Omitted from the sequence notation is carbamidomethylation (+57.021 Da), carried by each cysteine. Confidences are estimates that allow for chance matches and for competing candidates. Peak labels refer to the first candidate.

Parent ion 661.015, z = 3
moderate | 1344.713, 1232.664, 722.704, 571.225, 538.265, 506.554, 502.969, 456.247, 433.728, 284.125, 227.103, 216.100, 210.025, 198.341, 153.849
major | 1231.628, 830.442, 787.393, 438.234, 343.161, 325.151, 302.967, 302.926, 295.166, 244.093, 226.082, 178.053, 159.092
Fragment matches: 295.166 is y2 +YL | 244.093 is b2 +EN | 343.161 is b3 +V | 456.247 is b4 +L | 787.393 is b14++ | 1344.713 is y12-H2O | 226.082 is b2-H2O | 325.151 is b3-H2O | 438.234 is b4-H2O | 216.100 is a2 | 227.103 is int(PE) | 284.125 is int(PEG)
Putative IDs:
* ENVLYKKQEGTPEGLYL (confidence 90%)
Modified residues: none | Molecular formula: C90H141N21O29 | Theoretical neutral mass: 1980.0204 Da | Explained intensity: 48% | Bonds covered: 5 of 16 | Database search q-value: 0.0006 | Taxon: Homo sapiens

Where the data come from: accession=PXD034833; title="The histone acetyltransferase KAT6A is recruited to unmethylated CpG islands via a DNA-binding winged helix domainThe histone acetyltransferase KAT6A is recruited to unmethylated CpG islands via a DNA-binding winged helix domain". Sample organism: Homo sapiens. Recorded for this sample: strain: HEK293; material: cells; extract: FLAG immunoprecipitation. Enzymatic digestion was performed using trypsin. The fragmentation method was HCD, and the measurements were made on Q Exactive HF.